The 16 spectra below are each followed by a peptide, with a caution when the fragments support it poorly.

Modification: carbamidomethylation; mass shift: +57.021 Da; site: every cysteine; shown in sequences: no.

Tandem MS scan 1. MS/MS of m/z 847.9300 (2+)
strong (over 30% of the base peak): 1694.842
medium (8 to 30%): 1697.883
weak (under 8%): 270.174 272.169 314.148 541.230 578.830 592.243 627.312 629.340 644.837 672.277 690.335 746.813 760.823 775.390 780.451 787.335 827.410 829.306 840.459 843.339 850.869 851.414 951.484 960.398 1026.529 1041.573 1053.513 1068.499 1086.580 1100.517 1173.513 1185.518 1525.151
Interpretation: YFETSVSRPGLGEPR 60%; or another sequence or form 40%
Annotated peaks:
y2+ 272.169
b4+ 541.230
y9-NH3+ 951.484
parent+ 1694.842

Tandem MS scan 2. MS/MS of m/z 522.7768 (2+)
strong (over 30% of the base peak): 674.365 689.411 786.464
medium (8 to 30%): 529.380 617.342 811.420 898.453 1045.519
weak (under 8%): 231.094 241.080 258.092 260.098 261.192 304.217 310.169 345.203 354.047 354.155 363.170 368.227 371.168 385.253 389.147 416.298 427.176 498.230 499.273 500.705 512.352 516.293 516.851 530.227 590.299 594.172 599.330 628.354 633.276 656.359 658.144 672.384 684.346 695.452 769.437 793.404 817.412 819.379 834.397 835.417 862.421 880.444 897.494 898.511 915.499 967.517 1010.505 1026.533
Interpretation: EEPCLLKR 95%
Precursor mass error: -4.1 ppm; Share of listed intensity explained: 47%
Annotated peaks:
a2+ 231.094
b2-H2O+ 241.080
int(PC) 258.092
y3+ 416.298
y4-NH3+ 512.352
y4+ 529.380
y5-NH3+ 672.384
y5+ 689.411
y6-NH3+ 769.437
y6+ 786.464
y7-H2O+ 897.494
y7+ 915.499

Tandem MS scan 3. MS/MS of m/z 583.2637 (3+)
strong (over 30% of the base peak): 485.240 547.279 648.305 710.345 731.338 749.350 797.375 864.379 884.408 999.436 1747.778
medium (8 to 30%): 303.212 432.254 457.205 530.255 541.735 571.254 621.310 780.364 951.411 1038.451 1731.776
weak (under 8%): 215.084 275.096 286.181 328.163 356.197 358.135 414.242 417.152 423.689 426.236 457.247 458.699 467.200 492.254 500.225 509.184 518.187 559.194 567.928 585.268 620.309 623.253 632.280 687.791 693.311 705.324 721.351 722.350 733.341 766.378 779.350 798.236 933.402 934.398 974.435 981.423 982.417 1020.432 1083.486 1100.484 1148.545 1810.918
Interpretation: no confident match

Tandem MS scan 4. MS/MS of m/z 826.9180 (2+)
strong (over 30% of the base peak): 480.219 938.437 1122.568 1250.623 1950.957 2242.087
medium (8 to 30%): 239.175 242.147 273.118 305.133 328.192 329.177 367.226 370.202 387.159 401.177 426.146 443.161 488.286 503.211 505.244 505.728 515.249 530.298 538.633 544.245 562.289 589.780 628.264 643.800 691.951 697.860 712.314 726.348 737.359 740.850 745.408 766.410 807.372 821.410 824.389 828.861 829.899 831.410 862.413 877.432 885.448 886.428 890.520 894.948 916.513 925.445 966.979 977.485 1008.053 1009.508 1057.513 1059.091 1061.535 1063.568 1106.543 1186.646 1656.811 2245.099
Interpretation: unknown

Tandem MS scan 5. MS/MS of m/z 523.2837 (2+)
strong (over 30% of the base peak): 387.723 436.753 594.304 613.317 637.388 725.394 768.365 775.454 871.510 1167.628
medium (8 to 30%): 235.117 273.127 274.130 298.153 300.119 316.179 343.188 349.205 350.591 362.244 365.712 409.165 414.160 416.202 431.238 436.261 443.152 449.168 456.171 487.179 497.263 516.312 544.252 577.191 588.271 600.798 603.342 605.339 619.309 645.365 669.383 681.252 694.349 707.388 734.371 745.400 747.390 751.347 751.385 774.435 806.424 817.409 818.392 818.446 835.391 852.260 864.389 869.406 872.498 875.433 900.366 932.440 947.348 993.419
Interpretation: unidentified

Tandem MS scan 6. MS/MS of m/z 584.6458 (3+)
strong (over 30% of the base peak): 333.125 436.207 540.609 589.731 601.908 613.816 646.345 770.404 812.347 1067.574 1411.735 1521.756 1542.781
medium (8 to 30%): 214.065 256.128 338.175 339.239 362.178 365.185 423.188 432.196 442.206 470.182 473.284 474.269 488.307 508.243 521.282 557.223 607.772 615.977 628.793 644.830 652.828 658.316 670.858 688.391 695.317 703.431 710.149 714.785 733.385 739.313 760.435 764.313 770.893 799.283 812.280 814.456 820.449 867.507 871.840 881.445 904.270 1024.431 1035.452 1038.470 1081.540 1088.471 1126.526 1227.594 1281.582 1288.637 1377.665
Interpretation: not identified

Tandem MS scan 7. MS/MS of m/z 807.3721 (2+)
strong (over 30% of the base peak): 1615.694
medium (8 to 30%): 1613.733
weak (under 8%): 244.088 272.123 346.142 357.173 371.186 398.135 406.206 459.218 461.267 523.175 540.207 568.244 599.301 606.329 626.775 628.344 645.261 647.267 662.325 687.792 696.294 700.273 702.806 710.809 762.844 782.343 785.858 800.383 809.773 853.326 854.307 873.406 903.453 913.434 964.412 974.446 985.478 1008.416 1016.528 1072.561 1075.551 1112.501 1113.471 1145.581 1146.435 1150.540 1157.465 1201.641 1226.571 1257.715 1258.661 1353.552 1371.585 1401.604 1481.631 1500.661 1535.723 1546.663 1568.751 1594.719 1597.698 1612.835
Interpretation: no confident match

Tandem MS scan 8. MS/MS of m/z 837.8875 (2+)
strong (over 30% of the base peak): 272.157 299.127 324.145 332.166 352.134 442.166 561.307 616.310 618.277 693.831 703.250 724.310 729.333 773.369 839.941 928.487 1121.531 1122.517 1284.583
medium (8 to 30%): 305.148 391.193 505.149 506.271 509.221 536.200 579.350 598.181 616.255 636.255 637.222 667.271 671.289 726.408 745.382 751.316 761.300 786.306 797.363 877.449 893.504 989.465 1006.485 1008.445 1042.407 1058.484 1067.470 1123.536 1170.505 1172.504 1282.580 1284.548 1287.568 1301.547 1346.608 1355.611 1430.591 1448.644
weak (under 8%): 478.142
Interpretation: no peptide assigned

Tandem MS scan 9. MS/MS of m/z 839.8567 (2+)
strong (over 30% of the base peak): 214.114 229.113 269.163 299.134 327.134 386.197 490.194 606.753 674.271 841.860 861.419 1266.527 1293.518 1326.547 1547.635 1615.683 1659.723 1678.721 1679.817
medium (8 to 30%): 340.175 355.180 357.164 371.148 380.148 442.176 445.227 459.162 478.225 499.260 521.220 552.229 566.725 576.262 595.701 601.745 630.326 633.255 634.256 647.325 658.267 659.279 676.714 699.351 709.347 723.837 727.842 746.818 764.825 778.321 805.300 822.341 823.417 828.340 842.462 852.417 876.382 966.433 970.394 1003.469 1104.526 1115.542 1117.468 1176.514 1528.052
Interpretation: unknown

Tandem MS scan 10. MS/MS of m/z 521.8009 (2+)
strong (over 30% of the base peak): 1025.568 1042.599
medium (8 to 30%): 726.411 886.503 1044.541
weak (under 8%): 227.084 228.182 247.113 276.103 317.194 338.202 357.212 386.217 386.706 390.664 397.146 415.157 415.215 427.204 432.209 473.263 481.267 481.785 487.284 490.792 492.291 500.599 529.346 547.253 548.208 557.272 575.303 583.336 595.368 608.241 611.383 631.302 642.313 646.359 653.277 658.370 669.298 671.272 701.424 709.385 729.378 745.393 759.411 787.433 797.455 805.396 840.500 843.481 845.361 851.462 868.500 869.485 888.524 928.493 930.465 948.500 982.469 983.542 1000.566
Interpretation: RVELLDAAR 90%
Precursor mass error: -5.6 ppm; Share of listed intensity explained: 49%; Protein match: N-acylglucosamine 2-epimerase (Renbp, P82343); Protein's organism: Mus musculus
Annotated peaks:
a2+ 228.182
y3+ 317.194
b5+ 611.383
b6-NH3+ 709.385
b6+ 726.411
y7+ 787.433
b7+ 797.455
a8+ 840.500
b8-NH3+ 851.462
b8+ 868.500
y8-NH3+ 869.485
y8+ 886.503
parent+ 1042.599

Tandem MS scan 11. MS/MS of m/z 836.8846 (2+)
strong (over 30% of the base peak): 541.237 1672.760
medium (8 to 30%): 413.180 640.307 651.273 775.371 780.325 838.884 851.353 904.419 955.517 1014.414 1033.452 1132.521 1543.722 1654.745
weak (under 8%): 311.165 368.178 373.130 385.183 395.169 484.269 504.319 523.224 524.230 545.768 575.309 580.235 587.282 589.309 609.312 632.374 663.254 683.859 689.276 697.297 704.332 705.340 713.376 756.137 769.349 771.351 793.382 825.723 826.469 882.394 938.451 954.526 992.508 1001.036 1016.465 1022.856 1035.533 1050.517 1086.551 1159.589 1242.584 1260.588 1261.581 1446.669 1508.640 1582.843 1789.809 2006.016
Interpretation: no reliable match

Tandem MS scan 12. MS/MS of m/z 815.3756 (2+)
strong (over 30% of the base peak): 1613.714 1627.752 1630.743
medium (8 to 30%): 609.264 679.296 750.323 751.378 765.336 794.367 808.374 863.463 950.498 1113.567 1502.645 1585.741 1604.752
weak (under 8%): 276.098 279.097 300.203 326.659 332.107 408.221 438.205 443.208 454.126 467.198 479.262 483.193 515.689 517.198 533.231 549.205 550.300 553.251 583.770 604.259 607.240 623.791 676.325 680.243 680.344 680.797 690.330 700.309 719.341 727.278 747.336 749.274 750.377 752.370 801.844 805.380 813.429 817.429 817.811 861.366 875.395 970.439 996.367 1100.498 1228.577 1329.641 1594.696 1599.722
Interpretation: none found

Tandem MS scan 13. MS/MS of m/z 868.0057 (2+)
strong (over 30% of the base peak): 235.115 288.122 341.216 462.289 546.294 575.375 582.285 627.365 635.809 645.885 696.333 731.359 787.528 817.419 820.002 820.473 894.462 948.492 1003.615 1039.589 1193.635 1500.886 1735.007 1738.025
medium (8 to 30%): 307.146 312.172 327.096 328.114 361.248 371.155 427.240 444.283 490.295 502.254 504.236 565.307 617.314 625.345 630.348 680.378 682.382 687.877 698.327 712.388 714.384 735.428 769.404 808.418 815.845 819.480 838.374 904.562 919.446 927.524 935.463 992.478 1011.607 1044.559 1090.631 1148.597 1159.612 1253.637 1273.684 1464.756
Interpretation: unassigned

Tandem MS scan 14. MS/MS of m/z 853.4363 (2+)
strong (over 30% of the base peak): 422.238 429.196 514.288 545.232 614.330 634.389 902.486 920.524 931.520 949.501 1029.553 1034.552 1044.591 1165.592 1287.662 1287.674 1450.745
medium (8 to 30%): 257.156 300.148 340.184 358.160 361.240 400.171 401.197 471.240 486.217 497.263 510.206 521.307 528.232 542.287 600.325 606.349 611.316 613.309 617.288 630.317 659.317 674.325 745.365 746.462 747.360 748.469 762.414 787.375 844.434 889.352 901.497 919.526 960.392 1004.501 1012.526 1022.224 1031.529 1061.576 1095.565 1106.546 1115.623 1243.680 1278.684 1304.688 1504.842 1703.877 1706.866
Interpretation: GTPYPEIWGMNILSK 65%; or another sequence or form 35%
Annotated peaks:
y7+ 762.414
parent-H2O++ 844.434
y9+ 1061.576
y11+ 1287.674
y12+ 1450.745

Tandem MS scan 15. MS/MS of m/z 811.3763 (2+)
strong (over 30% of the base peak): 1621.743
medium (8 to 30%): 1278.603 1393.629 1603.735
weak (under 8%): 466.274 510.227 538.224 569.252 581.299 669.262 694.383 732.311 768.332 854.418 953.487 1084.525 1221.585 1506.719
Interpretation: DIDGHMVCLDKYR 99%
Precursor mass error: -0.5 ppm; Share of listed intensity explained: 93%; Protein match: Phospholipid hydroperoxide glutathione peroxidase GPX4 (Gpx4, O70325); Protein's organism: Mus musculus
Annotated peaks:
y3+ 466.274
a5+ 510.227
b5+ 538.224
y4+ 581.299
b6+ 669.262
y5+ 694.383
b7+ 768.332
y6+ 854.418
y7+ 953.487
y8+ 1084.525
y9+ 1221.585
y10+ 1278.603
y11+ 1393.629
y12+ 1506.719
parent+ 1621.743

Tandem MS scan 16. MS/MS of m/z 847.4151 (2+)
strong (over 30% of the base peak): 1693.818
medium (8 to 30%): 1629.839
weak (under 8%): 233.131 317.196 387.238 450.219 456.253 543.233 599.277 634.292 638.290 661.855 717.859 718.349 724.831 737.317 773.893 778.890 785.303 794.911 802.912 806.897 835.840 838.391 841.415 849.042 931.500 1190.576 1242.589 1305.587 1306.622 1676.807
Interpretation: M(+15.99)LKDEMNKEIEAAR 90%
Precursor mass error: -1.1 ppm; Share of listed intensity explained: 66%; Protein match: Outer dense fiber protein 2 (Odf2, A3KGV1); Protein's organism: Mus musculus
Annotated peaks:
a2+ 233.131
y3+ 317.196
b12++ 724.831
y13++ 773.893
parent-H2O++ 838.391
y10+ 1190.576
y11+ 1305.587
parent+ 1693.818

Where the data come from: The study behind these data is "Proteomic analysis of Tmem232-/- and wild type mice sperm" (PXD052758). Species sampled: Mus musculus. Digestion was done with trypsin. Note that the instrument was timsTOF Pro. Fragments with a clear isotope pattern were recalculated as singly charged ions.